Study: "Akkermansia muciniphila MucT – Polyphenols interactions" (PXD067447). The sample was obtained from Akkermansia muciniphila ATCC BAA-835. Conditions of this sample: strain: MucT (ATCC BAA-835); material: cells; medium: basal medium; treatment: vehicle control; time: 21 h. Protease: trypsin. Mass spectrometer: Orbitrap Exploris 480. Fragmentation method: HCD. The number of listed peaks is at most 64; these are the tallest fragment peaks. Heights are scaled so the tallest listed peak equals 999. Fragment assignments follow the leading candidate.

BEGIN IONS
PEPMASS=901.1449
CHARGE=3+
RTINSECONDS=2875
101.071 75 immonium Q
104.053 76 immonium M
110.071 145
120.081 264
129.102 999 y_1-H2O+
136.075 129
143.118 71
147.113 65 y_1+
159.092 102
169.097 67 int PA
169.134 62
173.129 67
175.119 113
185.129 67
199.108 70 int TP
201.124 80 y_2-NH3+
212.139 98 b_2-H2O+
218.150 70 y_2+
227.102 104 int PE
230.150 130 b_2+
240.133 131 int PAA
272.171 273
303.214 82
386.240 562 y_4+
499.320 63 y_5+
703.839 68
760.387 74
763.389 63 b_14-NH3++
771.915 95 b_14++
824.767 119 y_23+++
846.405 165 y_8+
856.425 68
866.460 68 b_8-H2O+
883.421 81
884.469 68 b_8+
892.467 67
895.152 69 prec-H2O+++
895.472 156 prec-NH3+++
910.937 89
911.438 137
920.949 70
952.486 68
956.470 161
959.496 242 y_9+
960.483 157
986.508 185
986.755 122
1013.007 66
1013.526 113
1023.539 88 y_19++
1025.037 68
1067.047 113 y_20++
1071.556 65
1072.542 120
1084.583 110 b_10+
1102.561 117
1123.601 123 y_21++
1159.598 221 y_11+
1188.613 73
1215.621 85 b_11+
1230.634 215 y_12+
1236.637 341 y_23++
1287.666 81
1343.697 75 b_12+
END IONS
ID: KTPELSLDSIMQKASILCDEIPAAK - 99%
Elemental formula: C117H201N29O39S2
Monoisotopic mass: 2700.4078 Da
Precursor mass error: +1.9 ppm
Backbone bonds with an ion: 16 of 24
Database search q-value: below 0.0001
Residues the ladder does not order: K1-T2, P3-E4, L7-D8, S9-I10, S15-I16, C18-E20, P22-A23